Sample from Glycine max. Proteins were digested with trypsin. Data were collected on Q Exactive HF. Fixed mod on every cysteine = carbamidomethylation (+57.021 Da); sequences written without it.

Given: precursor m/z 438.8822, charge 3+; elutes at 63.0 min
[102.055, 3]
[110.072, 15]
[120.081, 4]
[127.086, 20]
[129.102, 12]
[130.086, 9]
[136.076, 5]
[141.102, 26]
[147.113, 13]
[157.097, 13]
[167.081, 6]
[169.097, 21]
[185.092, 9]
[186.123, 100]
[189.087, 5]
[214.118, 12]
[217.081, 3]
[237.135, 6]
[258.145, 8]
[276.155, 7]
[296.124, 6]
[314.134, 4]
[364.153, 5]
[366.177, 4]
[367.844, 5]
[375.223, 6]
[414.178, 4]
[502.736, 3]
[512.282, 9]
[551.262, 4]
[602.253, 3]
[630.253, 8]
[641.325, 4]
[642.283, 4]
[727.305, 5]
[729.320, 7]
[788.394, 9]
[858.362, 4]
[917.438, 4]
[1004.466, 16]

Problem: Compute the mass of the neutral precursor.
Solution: 1313.625 Da. Working: subtract the proton mass 1.00728 from the m/z, then multiply by 3.

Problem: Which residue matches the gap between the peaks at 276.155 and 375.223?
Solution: The distance between the peaks is 99.068, which fits the residue mass of valine (V), 99.068.

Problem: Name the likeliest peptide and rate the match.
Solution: NVPSEFEHVEK, probability 99%

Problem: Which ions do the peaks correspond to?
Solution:
| m/z | ion |
|---|---|
| 147.113 | y1 |
| 276.155 | y2 |
| 375.223 | y3 |
| 512.282 | y4 |
| 641.325 | y5 |
| 788.394 | y6 |
| 917.438 | y7 |
| 1004.466 | y8 |
| 502.736 | y8++ |
| 551.262 | y9++ |
| 367.844 | y9+++ |
| 214.118 | b2 |
| 129.102 | y1-H2O |
| 130.086 | y1-NH3 |
| 258.145 | y2-H2O |
| 186.123 | a2 |
| 157.097 | internal PS-CO |
| 167.081 | internal PS-H2O |
| 185.092 | internal PS |
| 189.087 | internal SE-CO |
| 217.081 | internal SE |
| 237.135 | internal HV |
| 296.124 | internal PSE-H2O |
| 314.134 | internal PSE |
| 364.153 | internal SEF |
| 366.177 | internal EHV |
| 414.178 | internal FEH |
| 727.305 | internal PSEFEH |
| 102.055 | immonium E |
| 110.072 | immonium H |
| 120.081 | immonium F |